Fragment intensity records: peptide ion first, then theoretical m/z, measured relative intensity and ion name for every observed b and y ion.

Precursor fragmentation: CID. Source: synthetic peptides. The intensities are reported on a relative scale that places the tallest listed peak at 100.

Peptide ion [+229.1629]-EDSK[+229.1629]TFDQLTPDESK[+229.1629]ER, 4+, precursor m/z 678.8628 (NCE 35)
[331.21, 2] y3++ / [359.21, 3] b1 / [374.73, 12] y4++ / [439.25, 54] y5++ / [459.77, 7] b4++ /
[474.24, 26] b2 / [496.76, 3] y6++ / [510.29, 6] b5++ / [545.29, 14] y7++ / [561.27, 3] b3 /
[565.29, 1] y12+++ / [583.83, 7] b6++ / [595.81, 4] y8++ / [641.34, 100] b7++ / [652.36, 4] y9++ /
[661.42, 2] y3 / [705.37, 21] b8++ / [716.39, 32] y10++ / [718.06, 2] y14+++ / [747.07, 51] y15+++ /
[748.45, 27] y4 / [761.91, 14] b9++ / [773.90, 8] y11++ / [785.41, 8] y16+++ / [803.76, 23] b15+++ /
[812.44, 20] b10++ / [846.78, 22] b16+++ / [847.43, 59] y12++ / [860.96, 1] b11++ / [877.49, 3] y5 /
[897.96, 3] y13++ / [918.53, 65] b4 / [983.00, 6] b13++ / [992.52, 1] y6 / [1089.57, 11] y7 /
[1177.62, 3] y16++ / [1190.62, 4] y8 / [1281.67, 2] b7

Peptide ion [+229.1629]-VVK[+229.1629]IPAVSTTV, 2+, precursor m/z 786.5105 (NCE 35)
[329.24, 17] b1 / [428.31, 10] b2 / [498.35, 5] b5++ / [506.28, 1] y5 / [533.87, 59] b6++ /
[572.86, 1] y9++ / [583.41, 100] b7++ / [626.92, 70] b8++ / [674.37, 22] y7 / [677.45, 63] b9++ /
[727.97, 60] b10++ / [898.65, 56] b4 / [995.70, 1] b5 / [1066.74, 9] b6 / [1144.71, 9] y9 /
[1165.81, 14] b7 / [1243.78, 12] y10 / [1252.84, 5] b8 / [1353.89, 1] b9

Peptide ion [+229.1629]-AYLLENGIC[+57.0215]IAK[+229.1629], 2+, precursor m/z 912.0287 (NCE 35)
[301.21, 26] b1 / [376.28, 50] y1 / [447.31, 51] y2 / [464.27, 80] b2 / [560.40, 22] y3 /
[577.35, 100] b3 / [690.44, 84] b4 / [720.43, 90] y4 / [761.93, 4] y11++ / [819.48, 95] b5 /
[833.51, 27] y5 / [890.53, 71] y6 / [933.52, 39] b6 / [990.55, 34] b7 / [1004.58, 83] y7 /
[1103.63, 58] b8 / [1133.62, 69] y8 / [1246.70, 68] y9 / [1263.66, 22] b9 / [1359.79, 39] y10 /
[1376.74, 29] b10 / [1447.78, 38] b11 / [1522.85, 28] y11